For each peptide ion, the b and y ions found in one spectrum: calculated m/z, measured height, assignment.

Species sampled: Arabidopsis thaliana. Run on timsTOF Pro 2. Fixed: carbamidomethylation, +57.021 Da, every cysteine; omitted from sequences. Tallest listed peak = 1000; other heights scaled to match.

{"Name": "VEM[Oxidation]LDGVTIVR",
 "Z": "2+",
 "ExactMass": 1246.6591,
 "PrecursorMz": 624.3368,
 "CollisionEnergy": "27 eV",
 "peak_mz": [274.187, 376.154, 387.271, 488.319, 489.238, 587.388, 604.265, 644.409, 759.436, 872.520, 974.486, 1019.555, 1148.598],
 "I": [551, 270, 654, 1000, 470, 497, 346, 519, 449, 508, 616, 368, 665],
 "ann": ["y2", "b3", "y3", "y4", "b4", "y5", "b5", "y6", "y7", "y8", "b9", "y9", "y10"]}

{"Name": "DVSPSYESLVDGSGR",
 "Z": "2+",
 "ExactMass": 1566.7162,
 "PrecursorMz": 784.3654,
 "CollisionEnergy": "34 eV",
 "peak_mz": [302.135, 491.221, 590.289, 703.373, 790.405, 919.448, 978.441, 1077.510, 1082.511, 1266.596],
 "I": [536, 495, 876, 309, 680, 814, 289, 1000, 443, 773],
 "ann": ["b3", "y5", "y6", "y7", "y8", "y9", "b9", "b10", "y10", "y12"]}

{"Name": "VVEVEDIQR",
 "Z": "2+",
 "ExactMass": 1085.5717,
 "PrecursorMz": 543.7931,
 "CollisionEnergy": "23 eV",
 "peak_mz": [328.187, 416.262, 531.289, 660.331, 671.325, 759.400, 784.409, 888.442, 912.467, 987.511],
 "I": [629, 780, 682, 1000, 705, 606, 508, 470, 962, 455],
 "ann": ["b3", "y3", "y4", "y5", "b6", "y6", "b7", "y7", "b8", "y8"]}

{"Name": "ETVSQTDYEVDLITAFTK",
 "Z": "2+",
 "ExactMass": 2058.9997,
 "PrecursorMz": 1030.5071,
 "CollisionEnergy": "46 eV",
 "peak_mz": [330.166, 466.266, 545.257, 567.314, 680.398, 761.331, 1299.683, 1414.710],
 "I": [1000, 605, 544, 535, 702, 842, 938, 465],
 "ann": ["b3", "y4", "b5", "y5", "y6", "b7", "y11", "y12"]}

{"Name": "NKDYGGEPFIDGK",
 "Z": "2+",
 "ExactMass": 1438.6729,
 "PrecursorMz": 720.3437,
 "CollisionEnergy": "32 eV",
 "peak_mz": [243.145, 358.172, 432.245, 521.235, 579.314, 676.366, 764.321, 919.452, 1008.442, 1082.515, 1197.542, 1236.553],
 "I": [939, 811, 724, 483, 78, 1000, 862, 621, 664, 767, 181, 336],
 "ann": ["b2", "b3", "y4", "b4", "y5", "y6", "b7", "y9", "b9", "y10", "y11", "b11"]}

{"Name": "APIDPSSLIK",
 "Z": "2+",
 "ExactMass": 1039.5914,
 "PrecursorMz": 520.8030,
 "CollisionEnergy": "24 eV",
 "peak_mz": [260.197, 397.208, 460.313, 644.398, 759.425, 872.509, 969.562],
 "I": [1000, 533, 573, 740, 520, 433, 427],
 "ann": ["y2", "b4", "y4", "y6", "y7", "y8", "y9"]}

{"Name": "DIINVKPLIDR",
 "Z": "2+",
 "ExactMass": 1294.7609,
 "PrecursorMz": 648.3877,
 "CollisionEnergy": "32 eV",
 "peak_mz": [342.202, 456.245, 555.314, 613.367, 741.462, 840.530, 893.545, 954.573, 1067.657],
 "I": [676, 705, 712, 871, 1000, 547, 525, 684, 432],
 "ann": ["b3", "b4", "b5", "y5", "y6", "y7", "b8", "y8", "y9"]}

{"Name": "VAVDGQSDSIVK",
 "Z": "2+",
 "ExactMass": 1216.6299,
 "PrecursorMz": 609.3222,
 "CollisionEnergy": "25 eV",
 "peak_mz": [270.181, 385.208, 446.297, 561.324, 570.288, 648.356, 657.320, 776.415, 833.436, 948.463, 1047.532],
 "I": [483, 469, 633, 837, 571, 497, 442, 626, 891, 1000, 762],
 "ann": ["b3", "b4", "y4", "y5", "b6", "y6", "b7", "y7", "y8", "y9", "y10"]}

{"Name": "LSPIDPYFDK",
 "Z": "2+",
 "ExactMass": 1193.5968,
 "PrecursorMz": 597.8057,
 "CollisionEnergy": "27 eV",
 "peak_mz": [409.208, 669.324, 784.351, 897.435, 994.488],
 "I": [822, 1000, 459, 603, 609],
 "ann": ["y3", "y5", "y6", "y7", "y8"]}

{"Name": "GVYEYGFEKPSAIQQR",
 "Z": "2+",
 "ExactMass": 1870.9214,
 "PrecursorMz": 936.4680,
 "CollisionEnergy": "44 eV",
 "peak_mz": [320.160, 544.320, 702.389, 799.442, 927.537, 1056.580, 1203.648, 1260.670],
 "I": [708, 754, 285, 831, 738, 1000, 662, 654],
 "ann": ["b3", "y4", "y6", "y7", "y8", "y9", "y10", "y11"]}

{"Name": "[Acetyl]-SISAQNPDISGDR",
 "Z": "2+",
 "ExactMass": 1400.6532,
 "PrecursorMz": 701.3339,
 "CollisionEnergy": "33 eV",
 "peak_mz": [330.166, 347.167, 401.203, 434.199, 529.262, 547.283, 643.305, 662.310, 740.357, 759.363, 873.406, 968.468, 1001.465, 1072.502, 1159.534],
 "I": [368, 110, 248, 288, 250, 224, 294, 174, 190, 1000, 280, 151, 294, 188, 85],
 "ann": ["b3", "y3", "b4", "y4", "b5", "y5", "b6", "y6", "b7", "y7", "y8", "b9", "y9", "y10", "y11"]}

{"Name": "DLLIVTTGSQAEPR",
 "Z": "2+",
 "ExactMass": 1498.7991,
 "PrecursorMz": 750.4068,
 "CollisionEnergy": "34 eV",
 "peak_mz": [342.202, 401.214, 455.286, 554.355, 744.363, 756.450, 946.459, 1045.527],
 "I": [548, 581, 541, 831, 1000, 645, 306, 903],
 "ann": ["b3", "y3", "b4", "b5", "y7", "b7", "y9", "y10"]}

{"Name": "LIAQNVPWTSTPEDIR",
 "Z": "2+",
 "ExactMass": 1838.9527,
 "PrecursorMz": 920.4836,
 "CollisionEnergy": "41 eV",
 "peak_mz": [288.203, 426.271, 540.314, 629.325, 639.382, 730.373, 817.405, 918.453, 1201.585, 1211.642, 1300.653, 1414.696, 1613.792],
 "I": [76, 1000, 667, 736, 833, 458, 771, 271, 861, 611, 347, 62, 132],
 "ann": ["y2", "b4", "b5", "y5", "b6", "y6", "y7", "y8", "y10", "b11", "y11", "y12", "y14"]}